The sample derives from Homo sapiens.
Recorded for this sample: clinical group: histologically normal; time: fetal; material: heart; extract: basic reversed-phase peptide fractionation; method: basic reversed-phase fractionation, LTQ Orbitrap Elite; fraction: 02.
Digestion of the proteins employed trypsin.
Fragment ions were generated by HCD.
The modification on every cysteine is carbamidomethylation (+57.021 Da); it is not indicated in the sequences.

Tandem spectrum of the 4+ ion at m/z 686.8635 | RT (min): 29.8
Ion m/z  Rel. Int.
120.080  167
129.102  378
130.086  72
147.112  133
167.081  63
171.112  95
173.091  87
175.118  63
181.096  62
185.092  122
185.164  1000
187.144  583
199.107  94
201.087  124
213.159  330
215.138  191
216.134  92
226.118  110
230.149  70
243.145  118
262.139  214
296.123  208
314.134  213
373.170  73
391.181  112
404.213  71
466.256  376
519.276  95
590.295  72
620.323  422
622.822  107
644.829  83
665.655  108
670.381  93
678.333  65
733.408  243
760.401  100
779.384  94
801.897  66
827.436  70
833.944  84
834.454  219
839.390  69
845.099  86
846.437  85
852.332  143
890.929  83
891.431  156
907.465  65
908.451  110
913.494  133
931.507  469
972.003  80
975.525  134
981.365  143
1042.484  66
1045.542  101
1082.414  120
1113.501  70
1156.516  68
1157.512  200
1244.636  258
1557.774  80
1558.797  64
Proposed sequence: VIAENKFGLSKPSEPSEPTITKEDK
Reliability: confident
Not ruled out: none in contention
PTMs: none
Monoisotopic mass: 2743.4280 Da
Precursor error: -1.1 ppm
Protein: Titin (TTN, Q8WZ42)
Species: Homo sapiens
Neutral mass: 2743.425 Da
Order not shown by the fragments: V1-I2, A3-K6, G8-K11, P12-E14, P15-E17
Interpreted peaks: imm. F (120.080); y1-H2O (129.102); y1-NH3 (130.086); y1 (147.112); internal PS-H2O (167.081); internal GL (171.112); internal AE-CO (173.091); internal PT-H2O (181.096); internal PS (185.092); a2 (185.164); internal TI-CO (187.144); internal PT (199.107); internal AE (201.087); b2 (213.159); internal TI (215.138); internal SK (216.134); internal TK (230.149); internal NK (243.145); y2 (262.139); internal PSE-H2O (296.123); internal PSE (314.134); y3-H2O (373.170); y3 (391.181); y8++ (466.256); y4 (519.276); y5 (620.323); y11++ (622.822); y12-H2O++ (678.333); y6 (733.408); y14++ (779.384); b16-H2O++ (833.944); y7 (834.454); b17++ (907.465); y8-H2O (913.494); y8 (931.507); y18++ (972.003); y19++ (1045.542); y11 (1244.636)